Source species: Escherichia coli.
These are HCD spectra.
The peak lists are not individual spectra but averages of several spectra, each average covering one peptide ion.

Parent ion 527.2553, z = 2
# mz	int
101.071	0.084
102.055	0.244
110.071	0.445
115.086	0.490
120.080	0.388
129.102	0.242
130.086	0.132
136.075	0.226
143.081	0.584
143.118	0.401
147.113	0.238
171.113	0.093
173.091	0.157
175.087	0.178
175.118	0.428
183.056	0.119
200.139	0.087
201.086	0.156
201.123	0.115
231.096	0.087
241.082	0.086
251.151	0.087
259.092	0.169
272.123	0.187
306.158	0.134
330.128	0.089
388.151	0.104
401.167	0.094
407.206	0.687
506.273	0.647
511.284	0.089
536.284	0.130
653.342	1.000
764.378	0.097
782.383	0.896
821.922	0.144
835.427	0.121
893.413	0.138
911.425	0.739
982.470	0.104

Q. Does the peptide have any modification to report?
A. No modification to report.

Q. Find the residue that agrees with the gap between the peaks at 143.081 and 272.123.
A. Gap: 129.042 | Match: glutamate (E) | Residue mass: 129.043

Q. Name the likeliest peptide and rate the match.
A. AAEEFVTMR
Match probability: 0.99
Alternatives: none

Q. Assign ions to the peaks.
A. E immonium (102.055); a2 (115.086); F immonium (120.080); b2 (143.081); AE-CO internal (173.091); y1 (175.118); AE internal (201.086); VT internal (201.123); EE-CO internal (231.096); EE-H2O internal (241.082); EE internal (259.092); b3 (272.123); y2 (306.158); AEE internal (330.128); b4 (401.167); y3 (407.206); y4 (506.273); y5 (653.342); y6-H2O (764.378); y6 (782.383); y7-H2O (893.413); y7 (911.425); y8 (982.470)